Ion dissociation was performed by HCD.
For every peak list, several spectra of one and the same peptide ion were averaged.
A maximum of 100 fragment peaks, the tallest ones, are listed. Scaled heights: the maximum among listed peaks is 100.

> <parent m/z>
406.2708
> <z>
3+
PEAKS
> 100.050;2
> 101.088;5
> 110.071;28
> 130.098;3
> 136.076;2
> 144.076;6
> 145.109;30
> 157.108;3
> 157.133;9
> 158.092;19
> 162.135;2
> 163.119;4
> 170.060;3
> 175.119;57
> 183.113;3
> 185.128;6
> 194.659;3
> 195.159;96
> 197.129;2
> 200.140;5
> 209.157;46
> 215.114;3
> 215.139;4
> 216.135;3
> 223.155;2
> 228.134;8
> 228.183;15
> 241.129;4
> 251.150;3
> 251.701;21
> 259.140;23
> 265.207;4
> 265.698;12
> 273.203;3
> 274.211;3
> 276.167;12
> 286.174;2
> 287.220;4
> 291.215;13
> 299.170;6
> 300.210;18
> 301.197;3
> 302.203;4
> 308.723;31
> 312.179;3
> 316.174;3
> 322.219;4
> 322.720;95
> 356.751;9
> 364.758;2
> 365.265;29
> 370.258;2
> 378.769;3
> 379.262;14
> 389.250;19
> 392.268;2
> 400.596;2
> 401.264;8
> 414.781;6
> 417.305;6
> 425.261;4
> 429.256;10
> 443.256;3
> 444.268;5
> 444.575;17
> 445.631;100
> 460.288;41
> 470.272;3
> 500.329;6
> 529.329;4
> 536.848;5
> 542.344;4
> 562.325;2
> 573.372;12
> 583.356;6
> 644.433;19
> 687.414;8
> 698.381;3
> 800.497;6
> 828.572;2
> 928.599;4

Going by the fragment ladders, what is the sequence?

The precursor ion (m/z 406.2708, charge 3+) has a neutral mass of 1215.791 Da.

y series (read from the C-terminus; start 19.018, water plus a proton):
y1 175.119: +156.101 = R
y2 276.167: +101.048 = T
y3 389.250: +113.083 = L/I
y4 460.288: +71.038 = A
y5 573.372: +113.084 = L/I
y6 687.414: +114.042 = N
y7 800.497: +113.083 = L/I
MH+ - last y ion: 416.30 = K(+144.10) with the terminal +144.10

Stepping through the b ions from the N-terminus, beginning from a proton (1.007):
b1 417.305: +416.298 = K(+144.10) with the terminal +144.10
b3 644.433: +227.128 = a gap (could be A + R, or L/I + N, or Q + V, in either order)

The match is the peptide (itraq4)-K(itraq4)LNIAITR. Its calculated mass is 1215.791 Da. The mass differences alone cannot distinguish L from I.

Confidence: firm
Annotated peaks:
  175.119 y_1
  276.167 y_2
  389.250 y_3
  460.288 y_4
  573.372 y_5
  687.414 y_6
  800.497 y_7
  417.305 b_1
  209.157 b_1 2+
  265.698 b_2 2+
  644.433 b_3
  322.720 b_3 2+
  379.262 b_4 2+
  414.781 b_5 2+
  157.108 y_1-H2O
  158.092 y_1-NH3
  259.140 y_2-NH3
  443.256 y_4-NH3
  370.258 b_4-H2O 2+
  400.596 parent-NH3 3+
  157.133 int IA-CO
  185.128 int IA
  197.129 int IT-H2O
  200.140 int LN-CO
  215.139 int IT
  228.134 int LN
  286.174 int AIT
  299.170 int NIA
  145.109 whole tag